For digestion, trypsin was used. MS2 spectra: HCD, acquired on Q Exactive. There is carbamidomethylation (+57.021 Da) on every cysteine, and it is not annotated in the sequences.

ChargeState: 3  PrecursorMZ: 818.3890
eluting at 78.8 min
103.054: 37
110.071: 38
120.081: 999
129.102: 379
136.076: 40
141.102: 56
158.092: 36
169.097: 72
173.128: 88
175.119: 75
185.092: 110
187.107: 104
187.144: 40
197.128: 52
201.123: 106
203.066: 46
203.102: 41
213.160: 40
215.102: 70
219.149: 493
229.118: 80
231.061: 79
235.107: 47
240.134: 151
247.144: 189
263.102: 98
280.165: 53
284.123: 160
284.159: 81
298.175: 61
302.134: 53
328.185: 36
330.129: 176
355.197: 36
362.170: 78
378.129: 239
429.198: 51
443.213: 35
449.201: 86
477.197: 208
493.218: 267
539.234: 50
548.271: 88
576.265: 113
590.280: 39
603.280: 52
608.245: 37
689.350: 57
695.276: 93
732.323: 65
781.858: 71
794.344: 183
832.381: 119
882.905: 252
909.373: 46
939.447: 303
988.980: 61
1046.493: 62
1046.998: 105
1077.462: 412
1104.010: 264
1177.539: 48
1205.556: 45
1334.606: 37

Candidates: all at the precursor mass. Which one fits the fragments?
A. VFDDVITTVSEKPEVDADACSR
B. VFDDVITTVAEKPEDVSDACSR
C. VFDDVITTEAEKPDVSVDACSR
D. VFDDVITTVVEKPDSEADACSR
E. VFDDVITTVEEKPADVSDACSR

Result: E, VFDDVITTVEEKPADVSDACSR.

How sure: very high
Labelled peaks: imm. F (120.081), int(PA-CO) (141.102), y1-NH3 (158.092), int(PA) (169.097), int(TV-CO) (173.128), y1 (175.119), int(TT-H2O) (185.092), int(VS) (187.107), int(TV) (201.123), int(SD) (203.066), int(TT) (203.102), int(VI) (213.160), int(DV) (215.102), a2 (219.149), int(VE) (229.118), int(DD) (231.061), int(FD-CO) (235.107), b2 (247.144), int(FD) (263.102), int(PAD) (284.123), int(DVS) (302.134), int(DVI) (328.185), int(DDV) (330.129), int(EKP) (355.197), b3 (362.170), int(FDD) (378.129), int(DDVI) (443.213), a4 (449.201), b4 (477.197), y4 (493.218), y10(2+) (539.234), a5 (548.271), b5 (576.265), y11(2+) (603.280), y5 (608.245), b6 (689.350), y6 (695.276), y13(2+) (732.323), y14(2+) (781.858), y7 (794.344), y15(2+) (832.381), y16(2+) (882.905), y8 (909.373), y17(2+) (939.447), y18(2+) (988.980), y19(2+) (1046.493), y19(2+)+i (1046.998), y10 (1077.462), y20(2+) (1104.010), y21(2+) (1177.539), y11 (1205.556), y12 (1334.606)